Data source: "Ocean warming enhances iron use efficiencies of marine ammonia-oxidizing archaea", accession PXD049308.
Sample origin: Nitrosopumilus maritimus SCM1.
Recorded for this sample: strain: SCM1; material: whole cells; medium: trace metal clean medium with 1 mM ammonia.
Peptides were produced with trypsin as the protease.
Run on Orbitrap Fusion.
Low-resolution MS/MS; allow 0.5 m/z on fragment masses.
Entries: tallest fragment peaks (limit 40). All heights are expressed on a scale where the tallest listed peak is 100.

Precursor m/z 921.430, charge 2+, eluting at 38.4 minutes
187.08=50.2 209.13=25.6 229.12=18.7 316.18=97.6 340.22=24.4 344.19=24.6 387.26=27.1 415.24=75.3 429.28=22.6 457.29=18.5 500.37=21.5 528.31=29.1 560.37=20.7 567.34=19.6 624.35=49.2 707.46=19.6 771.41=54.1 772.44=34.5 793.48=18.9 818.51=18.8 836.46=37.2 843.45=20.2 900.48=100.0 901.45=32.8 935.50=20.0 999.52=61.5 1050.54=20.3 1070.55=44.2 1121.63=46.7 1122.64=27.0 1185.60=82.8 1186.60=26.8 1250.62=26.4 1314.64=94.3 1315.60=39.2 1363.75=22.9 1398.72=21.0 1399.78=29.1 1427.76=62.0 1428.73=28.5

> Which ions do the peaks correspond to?
m/z 567.34: y5
m/z 624.35: y6
m/z 771.41: y7
m/z 900.48: y8
m/z 999.52: y9
m/z 1070.55: y10
m/z 1185.60: y11
m/z 1314.64: y12
m/z 1427.76: y13
m/z 187.08: b2
m/z 316.18: b3
m/z 415.24: b4
m/z 528.31: b5
m/z 843.45: b8
m/z 387.26: a4
m/z 500.37: y9²⁺ or a5
m/z 901.45: y8 iso1
m/z 1186.60: y11 iso1
m/z 1315.60: y12 iso1
m/z 1428.73: y13 iso1

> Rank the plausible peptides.
ADEVLEDAVEFGTM[Oxidation]TAK [very high]

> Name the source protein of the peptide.
SHOCT domain-containing protein (Nmar_1021, A9A3I5), residues 28 to 44.

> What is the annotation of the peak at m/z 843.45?
The peak at m/z 843.45 comes from b8, that is, the first 8 residues (ADEVLEDA), charge 1+.

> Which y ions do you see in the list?
y5, y6, y7, y8, y9, y10, y11, y12 and y13.

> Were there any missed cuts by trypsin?
There are none.